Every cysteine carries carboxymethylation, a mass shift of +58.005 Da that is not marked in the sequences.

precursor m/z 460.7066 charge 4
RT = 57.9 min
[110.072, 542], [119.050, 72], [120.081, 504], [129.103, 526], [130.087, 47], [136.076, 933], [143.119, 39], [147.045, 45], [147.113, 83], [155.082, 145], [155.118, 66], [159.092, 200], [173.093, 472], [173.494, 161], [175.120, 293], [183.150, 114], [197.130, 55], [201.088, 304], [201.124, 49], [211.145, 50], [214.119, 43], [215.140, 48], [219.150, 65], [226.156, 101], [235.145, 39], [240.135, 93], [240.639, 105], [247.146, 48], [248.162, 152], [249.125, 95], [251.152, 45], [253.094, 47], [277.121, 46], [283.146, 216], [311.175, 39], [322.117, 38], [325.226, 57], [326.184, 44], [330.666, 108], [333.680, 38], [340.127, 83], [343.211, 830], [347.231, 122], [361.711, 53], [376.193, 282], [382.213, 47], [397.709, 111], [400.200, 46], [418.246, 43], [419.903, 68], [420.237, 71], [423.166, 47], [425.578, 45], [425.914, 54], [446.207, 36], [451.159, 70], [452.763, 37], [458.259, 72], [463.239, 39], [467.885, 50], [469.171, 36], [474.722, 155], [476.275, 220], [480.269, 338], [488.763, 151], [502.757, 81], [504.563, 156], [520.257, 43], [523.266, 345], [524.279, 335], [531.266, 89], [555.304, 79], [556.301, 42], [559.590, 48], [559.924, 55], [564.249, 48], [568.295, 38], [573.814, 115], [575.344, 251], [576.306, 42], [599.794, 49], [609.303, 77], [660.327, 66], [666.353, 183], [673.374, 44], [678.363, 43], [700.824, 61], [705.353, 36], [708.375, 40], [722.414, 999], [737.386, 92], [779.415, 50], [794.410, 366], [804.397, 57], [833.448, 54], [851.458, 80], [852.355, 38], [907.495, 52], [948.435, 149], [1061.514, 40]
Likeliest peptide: YFESDHLGSGSHFSNR (0.99)
Formula: C80H110N24O27 | Calculated monoisotopic mass: 1838.7972 Da | Mass error: +0.0 ppm | Backbone bonds with an ion: 10 of 15 | Species: Homo sapiens
Ions assigned:
* 110.072 = imm H
* 120.081 = imm F
* 136.076 = imm Y
* 175.120 = y1+
* 283.146 = a2+
* 322.117 = SDH-H2O internal
* 330.666 = y5++
* 340.127 = SDH internal
* 376.193 = y3+
* 400.200 = y11+++
* 446.207 = y8++
* 469.171 = ESDH internal
* 474.722 = y9++
* 523.266 = y4+
* 531.266 = y10++
* 559.590 = y15+++
* 559.924 = y15+++ 13C
* 599.794 = y11++
* 660.327 = y5+
* 700.824 = y13++
* 948.435 = y9+
* 1061.514 = y10+

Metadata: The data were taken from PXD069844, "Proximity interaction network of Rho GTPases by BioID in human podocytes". The sample analysed here came from Homo sapiens. Sample conditions: material: immortalized podocytes, streptavidin pulldown; treatment: BioID bait Cdc42; genotype: wild type. Proteolysis: trypsin. The mass spectrometer was Orbitrap Fusion.